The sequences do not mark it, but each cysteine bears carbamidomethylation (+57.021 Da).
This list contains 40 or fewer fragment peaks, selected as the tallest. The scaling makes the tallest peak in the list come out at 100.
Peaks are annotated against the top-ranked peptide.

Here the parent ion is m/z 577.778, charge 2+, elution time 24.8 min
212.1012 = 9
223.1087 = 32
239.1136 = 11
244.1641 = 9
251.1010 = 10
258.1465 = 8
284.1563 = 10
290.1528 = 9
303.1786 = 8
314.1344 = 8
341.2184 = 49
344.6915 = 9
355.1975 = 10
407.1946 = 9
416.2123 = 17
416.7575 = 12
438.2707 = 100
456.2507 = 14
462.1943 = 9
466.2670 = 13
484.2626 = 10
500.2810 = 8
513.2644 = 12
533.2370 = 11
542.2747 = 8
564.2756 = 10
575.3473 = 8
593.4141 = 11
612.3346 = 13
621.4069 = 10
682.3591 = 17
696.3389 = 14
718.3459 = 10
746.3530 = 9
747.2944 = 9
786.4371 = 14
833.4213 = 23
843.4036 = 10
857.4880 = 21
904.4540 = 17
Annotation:
  223.1087 a2
  244.1641 y2
  251.1010 b2
  355.1975 y3-NH3
  500.2810 y4
  833.4213 y7
  904.4540 y8
Best match: SYAGFEQQPK
Est. probability: 0.80
Competing matches: none
Precursor neutral mass: 1153.541 Da

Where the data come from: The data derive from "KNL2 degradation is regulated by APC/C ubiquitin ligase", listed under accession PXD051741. The sample was prepared from Arabidopsis thaliana. Conditions of this sample: extract: IgG bead affinity purification, in-gel tryptic digest. The peptides come from proteins digested with trypsin. What were the spectra measured on? maXis.